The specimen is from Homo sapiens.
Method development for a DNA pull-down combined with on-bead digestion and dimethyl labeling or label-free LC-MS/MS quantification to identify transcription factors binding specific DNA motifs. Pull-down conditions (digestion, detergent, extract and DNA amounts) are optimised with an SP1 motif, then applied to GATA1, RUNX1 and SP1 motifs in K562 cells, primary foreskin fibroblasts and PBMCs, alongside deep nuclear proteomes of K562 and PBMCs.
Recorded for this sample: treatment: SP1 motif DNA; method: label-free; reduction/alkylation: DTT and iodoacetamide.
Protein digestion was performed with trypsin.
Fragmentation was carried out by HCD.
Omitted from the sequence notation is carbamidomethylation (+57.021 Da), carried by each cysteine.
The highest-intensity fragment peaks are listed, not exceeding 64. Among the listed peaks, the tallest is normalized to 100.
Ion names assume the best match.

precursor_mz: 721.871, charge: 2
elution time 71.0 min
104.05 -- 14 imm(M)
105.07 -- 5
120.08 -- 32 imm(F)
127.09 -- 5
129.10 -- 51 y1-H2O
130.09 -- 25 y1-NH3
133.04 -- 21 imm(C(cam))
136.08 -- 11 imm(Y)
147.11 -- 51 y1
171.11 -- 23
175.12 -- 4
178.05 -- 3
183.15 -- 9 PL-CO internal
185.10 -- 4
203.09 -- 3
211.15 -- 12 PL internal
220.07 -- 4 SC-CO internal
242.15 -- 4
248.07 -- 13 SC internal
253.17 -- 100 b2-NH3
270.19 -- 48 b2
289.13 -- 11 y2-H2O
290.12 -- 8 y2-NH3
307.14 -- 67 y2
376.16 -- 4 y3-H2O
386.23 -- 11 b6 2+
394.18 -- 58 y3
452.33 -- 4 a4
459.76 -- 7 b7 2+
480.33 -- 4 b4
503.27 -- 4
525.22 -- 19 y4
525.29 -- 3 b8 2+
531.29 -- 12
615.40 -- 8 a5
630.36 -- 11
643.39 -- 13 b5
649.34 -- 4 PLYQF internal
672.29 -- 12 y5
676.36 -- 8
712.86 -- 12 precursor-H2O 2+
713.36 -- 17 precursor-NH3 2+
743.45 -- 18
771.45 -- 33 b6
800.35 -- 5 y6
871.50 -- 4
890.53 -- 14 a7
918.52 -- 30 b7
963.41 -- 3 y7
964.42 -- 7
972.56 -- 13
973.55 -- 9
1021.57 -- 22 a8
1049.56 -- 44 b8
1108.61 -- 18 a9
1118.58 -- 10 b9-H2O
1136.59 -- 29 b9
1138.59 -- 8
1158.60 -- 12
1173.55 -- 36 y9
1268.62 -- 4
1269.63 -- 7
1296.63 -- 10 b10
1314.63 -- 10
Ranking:
1. LRPLYQFMSCK 0.99
Mods: only the fixed ones | Species: Homo sapiens | Measured neutral mass: 1441.727 Da | Order taken from the database: L1-R2, P3-L4